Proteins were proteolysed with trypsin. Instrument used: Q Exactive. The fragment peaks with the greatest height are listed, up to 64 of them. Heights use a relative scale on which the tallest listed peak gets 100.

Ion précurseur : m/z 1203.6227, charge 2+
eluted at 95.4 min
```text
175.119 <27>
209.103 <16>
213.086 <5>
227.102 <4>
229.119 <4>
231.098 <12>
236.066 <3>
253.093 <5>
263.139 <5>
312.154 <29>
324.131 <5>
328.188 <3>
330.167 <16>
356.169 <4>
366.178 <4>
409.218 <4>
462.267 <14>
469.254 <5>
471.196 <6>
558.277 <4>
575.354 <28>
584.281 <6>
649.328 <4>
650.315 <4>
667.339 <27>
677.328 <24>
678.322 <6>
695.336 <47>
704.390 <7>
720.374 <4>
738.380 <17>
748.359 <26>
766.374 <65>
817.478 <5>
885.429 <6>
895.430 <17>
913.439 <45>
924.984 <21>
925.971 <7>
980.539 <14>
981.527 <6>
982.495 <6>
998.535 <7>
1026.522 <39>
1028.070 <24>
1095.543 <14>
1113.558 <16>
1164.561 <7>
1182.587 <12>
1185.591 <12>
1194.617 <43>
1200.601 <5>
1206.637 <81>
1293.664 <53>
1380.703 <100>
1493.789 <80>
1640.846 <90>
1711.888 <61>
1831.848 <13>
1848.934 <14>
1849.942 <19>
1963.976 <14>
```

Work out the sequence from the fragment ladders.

For precursor m/z 1203.6227 and charge 2+: neutral mass 2405.231 Da.

y ladder (C-terminus first), start = water + proton (19.018):
y1 175.119: +156.101 = R
y(n) 462.267: +287.148 = maybe M + R; order not shown
y(n) 575.354: +113.087 = L/I
y(n) 704.390: +129.036 = E
y(n) 817.478: +113.088 = L/I
y(n) 980.539: +163.061 = Y
y(n) 1206.637: +226.098 = maybe E + P; order not shown
y(n) 1293.664: +87.027 = S
y(n) 1380.703: +87.039 = S
y(n) 1493.789: +113.086 = L/I
y(n) 1640.846: +147.057 = F
y(n) 1711.888: +71.042 = A
y(n) 1848.934: +137.046 = H
y(n) 1963.976: +115.042 = D
Mass difference, last y ion to MH+: 442.26 = a gap of unknown composition

b fragments, read from the N-terminus, starting with one proton (1.007):
b2 231.098: +230.091 = maybe E + T, or M + V; order not shown
b3 330.167: +99.069 = V
b5 558.277: +228.110 = maybe D + L/I, or E + V, or M + P; order not shown
b6 695.336: +137.059 = H
b7 766.374: +71.038 = A
b8 913.439: +147.065 = F
b9 1026.522: +113.083 = L/I
b10 1113.558: +87.036 = S
b11 1200.601: +87.043 = S

Between the cleavages of b 330.167 and y 1963.976, by the precursor mass: 113.10 = L/I

From these steps alone: <gap 230.091>VLDHAFLSS<gap 226.098>YLEL<gap 287.148>R. I and L are not distinguished.

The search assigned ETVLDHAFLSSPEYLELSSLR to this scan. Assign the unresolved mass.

230.091 = ET (calculated 230.090)
226.098 = PE (calculated 226.095)
287.148 = SSL (calculated 287.148)
Total: 2405.211 Da calculated, 2405.231 Da from the precursor.

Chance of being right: 90%
Assignments:
ion	m/z
y1	175.119
y4	462.267
y5	575.354
y6	704.390
y7	817.478
y8	980.539
y10	1206.637
y11	1293.664
y12	1380.703
y13	1493.789
y14	1640.846
y15	1711.888
y16	1848.934
y16^2	924.984
y17	1963.976
y17^2	982.495
b2	231.098
b3	330.167
b5	558.277
b6	695.336
b7	766.374
b8	913.439
b9	1026.522
b10	1113.558
b11	1200.601
b12^2	649.328
b16	1831.848
y13-H2O^2	738.380
b2-H2O	213.086
b3-H2O	312.154
b6-H2O	677.328
b7-H2O	748.359
b8-H2O	895.430
b10-H2O	1095.543
b11-H2O	1182.587
a6	667.339
a9	998.535
prec-H2O^2	1194.617
internal HA	209.103
internal PE	227.102
internal LD	229.119
internal DH	253.093
internal DHA	324.131
internal VLD	328.188
internal HAF	356.169
internal LDH	366.178
internal HAFL	469.254
internal DHAF	471.196
y16 isotope	1849.942